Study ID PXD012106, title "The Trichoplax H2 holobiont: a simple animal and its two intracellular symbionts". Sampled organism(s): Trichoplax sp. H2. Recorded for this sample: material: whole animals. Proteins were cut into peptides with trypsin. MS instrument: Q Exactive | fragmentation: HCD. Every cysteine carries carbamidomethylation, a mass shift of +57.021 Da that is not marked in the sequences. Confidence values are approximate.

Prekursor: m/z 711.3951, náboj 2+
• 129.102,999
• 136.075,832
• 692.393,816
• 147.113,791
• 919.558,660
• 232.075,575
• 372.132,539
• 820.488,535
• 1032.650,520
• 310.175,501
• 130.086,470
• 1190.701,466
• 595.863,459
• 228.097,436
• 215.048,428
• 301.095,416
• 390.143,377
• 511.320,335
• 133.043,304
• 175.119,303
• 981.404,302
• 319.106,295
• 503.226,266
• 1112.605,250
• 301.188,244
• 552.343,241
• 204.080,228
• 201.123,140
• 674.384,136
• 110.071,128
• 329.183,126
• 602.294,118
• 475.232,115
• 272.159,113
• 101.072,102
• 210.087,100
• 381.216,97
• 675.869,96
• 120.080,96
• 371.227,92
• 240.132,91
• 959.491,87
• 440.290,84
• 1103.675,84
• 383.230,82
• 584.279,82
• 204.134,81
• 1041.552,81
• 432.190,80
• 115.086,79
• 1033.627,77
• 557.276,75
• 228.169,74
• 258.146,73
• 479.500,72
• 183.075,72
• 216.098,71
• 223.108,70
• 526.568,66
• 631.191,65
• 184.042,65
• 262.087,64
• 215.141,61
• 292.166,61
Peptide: ACSALVKPTLAYK
Conf.: confident
Lower-ranked matches: -
PTMs: only the fixed ones
Share of listed intensity explained: 74%
Backbone bonds with an ion: 10 of 12
Precursor neutral mass: 1420.776 Da
Residues whose order the peaks leave open: P8-L10
Ions assigned: y1 +K (147.113), y2 +Y (310.175), y3 +A (381.216), y6 +PTL (692.393), y7 +K (820.488), y8 +V (919.558), y9 +L (1032.650), y10 +A (1103.675), y10^2+ (552.343), y11 +S (1190.701), y11^2+ (595.863), y12^2+ +C (675.869), b2 +AC (232.075), b3 +S (319.106), b4 +A (390.143), b5 +L (503.226), b6 +V (602.294), b11 (1112.605), y1-18 (129.102), y1-17 (130.086), y2-18 (292.166), y6-18 (674.384), b3-18 (301.095), b4-18 (372.132), b6-18 (584.279), a2 (204.080), a5 (475.232), internal VK (228.169), internal SAL (272.159), internal SALV (371.227), internal PTLA (383.230), internal CSAL (432.190), immonium C(cam) (133.043), immonium Y (136.075)